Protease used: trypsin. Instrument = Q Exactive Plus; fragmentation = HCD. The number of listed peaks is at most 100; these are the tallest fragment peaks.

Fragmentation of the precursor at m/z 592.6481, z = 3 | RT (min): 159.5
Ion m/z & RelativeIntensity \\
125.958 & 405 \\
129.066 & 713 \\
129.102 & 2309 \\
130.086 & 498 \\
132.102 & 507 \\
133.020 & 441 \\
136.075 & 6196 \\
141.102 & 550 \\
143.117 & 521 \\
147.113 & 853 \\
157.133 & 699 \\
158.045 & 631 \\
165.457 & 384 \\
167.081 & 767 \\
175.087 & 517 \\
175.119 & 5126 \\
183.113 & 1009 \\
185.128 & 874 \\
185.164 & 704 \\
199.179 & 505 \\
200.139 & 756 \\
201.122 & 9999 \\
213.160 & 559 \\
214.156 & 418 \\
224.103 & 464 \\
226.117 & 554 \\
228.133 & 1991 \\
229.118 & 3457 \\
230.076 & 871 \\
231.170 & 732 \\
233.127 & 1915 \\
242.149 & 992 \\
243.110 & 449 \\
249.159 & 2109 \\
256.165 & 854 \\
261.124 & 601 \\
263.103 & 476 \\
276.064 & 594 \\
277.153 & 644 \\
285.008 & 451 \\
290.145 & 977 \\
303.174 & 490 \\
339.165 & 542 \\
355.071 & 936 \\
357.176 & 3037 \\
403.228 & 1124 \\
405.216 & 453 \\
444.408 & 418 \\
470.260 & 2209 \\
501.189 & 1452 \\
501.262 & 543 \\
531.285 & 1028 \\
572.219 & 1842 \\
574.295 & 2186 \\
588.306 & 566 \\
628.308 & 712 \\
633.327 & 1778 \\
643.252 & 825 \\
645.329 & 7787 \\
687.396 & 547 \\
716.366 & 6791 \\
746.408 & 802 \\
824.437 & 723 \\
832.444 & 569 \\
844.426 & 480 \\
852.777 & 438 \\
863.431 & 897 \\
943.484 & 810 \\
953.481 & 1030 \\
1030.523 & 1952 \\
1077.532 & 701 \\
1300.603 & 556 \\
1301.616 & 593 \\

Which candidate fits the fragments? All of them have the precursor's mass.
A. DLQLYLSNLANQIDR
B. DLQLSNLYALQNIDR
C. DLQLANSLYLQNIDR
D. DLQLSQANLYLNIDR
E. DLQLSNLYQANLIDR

A = DLQLYLSNLANQIDR.

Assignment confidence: near certain
Fragment matches: y1 (175.119), y2 (290.145), y3 (403.228), y4 (531.285), y5 (645.329), y6 (716.366), y8 (943.484), y9 (1030.523), b2 (229.118), b3 (357.176), b4 (470.260), b5 (633.327), b6 (746.408), y5-NH3 (628.308), b3-H2O (339.165), a2 (201.122), internal LA-CO (157.133), internal LA (185.128), internal NL-CO (200.139), internal LQ-CO (214.156), internal NL (228.133), internal LQ (242.149), internal NQ (243.110), internal LY-CO (249.159), internal LY (277.153), imm(Y) (136.075)